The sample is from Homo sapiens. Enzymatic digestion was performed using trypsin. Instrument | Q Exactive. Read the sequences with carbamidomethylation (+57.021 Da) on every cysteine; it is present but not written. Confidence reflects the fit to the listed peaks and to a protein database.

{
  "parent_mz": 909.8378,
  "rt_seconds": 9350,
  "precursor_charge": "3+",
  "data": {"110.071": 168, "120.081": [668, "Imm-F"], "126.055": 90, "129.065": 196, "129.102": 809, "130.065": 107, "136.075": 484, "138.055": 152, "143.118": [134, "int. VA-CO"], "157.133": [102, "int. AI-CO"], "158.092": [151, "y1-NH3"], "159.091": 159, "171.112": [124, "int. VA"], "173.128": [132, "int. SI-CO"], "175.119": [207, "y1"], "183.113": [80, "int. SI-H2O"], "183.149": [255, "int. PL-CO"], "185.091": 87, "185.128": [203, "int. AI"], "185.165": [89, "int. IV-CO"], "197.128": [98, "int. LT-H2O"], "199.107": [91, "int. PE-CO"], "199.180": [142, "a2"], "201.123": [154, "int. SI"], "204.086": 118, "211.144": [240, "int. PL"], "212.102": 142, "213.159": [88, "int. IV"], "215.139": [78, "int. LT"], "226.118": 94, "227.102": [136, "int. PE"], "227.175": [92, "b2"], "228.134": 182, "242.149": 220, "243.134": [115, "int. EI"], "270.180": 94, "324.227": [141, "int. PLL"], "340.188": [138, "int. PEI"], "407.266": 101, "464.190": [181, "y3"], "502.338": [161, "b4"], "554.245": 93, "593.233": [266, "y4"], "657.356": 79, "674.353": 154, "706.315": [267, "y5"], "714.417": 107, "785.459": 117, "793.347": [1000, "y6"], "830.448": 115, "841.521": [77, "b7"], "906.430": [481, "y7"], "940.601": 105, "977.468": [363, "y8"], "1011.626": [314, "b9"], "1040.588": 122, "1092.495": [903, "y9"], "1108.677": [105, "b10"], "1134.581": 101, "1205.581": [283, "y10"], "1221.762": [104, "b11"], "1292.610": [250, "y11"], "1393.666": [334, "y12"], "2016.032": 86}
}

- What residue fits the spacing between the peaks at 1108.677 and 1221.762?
  The interval measures 113.085 and matches leucine or isoleucine (L/I), residue mass 113.084.

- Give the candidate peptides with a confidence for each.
  LLKFPEIVAPLLTSIDAISLECER (99%)

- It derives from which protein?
  Mevalonate kinase (MVK, Q03426), residues 254 to 277.

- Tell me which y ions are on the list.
  y1, y3, y4, y5, y6, y7, y8, y9, y10, y11 and y12.

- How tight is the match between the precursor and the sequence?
  The error is -0.5 ppm, given a calculated m/z of 909.8382.